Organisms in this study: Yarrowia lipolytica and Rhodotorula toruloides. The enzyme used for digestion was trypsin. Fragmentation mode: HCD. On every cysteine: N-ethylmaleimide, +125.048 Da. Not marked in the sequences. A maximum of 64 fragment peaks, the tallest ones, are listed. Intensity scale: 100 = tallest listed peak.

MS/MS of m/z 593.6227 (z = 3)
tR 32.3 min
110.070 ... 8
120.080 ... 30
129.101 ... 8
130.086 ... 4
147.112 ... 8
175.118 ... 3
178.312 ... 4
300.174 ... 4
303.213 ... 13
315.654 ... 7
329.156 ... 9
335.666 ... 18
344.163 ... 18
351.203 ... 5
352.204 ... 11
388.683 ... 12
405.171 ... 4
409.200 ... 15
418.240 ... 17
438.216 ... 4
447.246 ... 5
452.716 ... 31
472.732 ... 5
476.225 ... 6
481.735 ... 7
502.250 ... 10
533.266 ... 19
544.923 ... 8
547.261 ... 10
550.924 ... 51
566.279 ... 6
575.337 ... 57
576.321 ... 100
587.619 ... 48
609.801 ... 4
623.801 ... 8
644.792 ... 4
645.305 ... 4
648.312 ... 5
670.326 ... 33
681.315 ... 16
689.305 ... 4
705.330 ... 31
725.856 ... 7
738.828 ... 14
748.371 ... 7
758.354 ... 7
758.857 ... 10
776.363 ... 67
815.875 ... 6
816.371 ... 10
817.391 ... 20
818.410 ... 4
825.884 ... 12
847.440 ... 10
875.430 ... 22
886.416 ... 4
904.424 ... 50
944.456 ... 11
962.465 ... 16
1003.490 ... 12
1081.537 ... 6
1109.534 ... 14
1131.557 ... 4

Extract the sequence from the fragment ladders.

The precursor ion (m/z 593.6227, charge 3+) has a neutral mass of 1777.846 Da.

y ions in order from the C-terminus, measured from water plus a proton (19.018):
y1 147.112: +128.094 = K
y2 303.213: +156.101 = R
y3 418.240: +115.027 = D
y4 533.266: +115.026 = D
y5 670.326: +137.060 = H
y6 817.391: +147.065 = F
y7 904.424: +87.033 = S
y8 1003.490: +99.066 = V
y(n) 1131.557: +128.067 = perhaps Q, or A + G (order unknown)
From the end of the y ladder to the whole peptide (MH+): 647.30 = an unread stretch

For the b series, read from the N-terminus and start from a proton (1.007):
b(n) 329.156: +328.149 = an unread stretch
b(n) 476.225: +147.069 = F
b(n) 547.261: +71.036 = A
b(n) 648.312: +101.051 = T
b(n) 705.330: +57.018 = G
b(n) 776.363: +71.033 = A
b(n) 875.430: +99.067 = V
b(n) 962.465: +87.035 = S
b(n) 1109.534: +147.069 = F

Reading, N- to C-terminus: (328.149 Da)FATGAVSFHDDRK (unresolved stretches are given as masses).

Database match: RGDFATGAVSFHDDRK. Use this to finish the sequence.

328.149: RGD, 328.150 by calculation
Peptide mass: 1777.850 Da (calculated).

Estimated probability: 99%
Peak assignments:
776.363 → b8
904.424 → y7
587.619 → prec-H2O+++
670.326 → y5
705.330 → b7
452.716 → y7++
120.080 → immonium F
875.430 → b9
817.391 → y6
533.266 → y4
344.163 → b7-H2O++
335.666 → y5++
418.240 → y3
681.315 → b13++
962.465 → b10
409.200 → y6++
1109.534 → b11
738.828 → b14++
303.213 → y2
388.683 → b8++
1003.490 → y8
944.456 → b10-H2O
502.250 → y8++
847.440 → a9
547.261 → b5
329.156 → b3
129.101 → y1-H2O
110.070 → immonium H
623.801 → b12++
147.112 → y1
481.735 → b10++
748.371 → a8
315.654 → b6-H2O++
725.856 → y13++
758.354 → b8-H2O
1081.537 → a11
566.279 → y10++
476.225 → b4
472.732 → b10-H2O++
648.312 → b6
886.416 → y7-H2O
438.216 → b9++
130.086 → y1-NH3
1131.557 → y10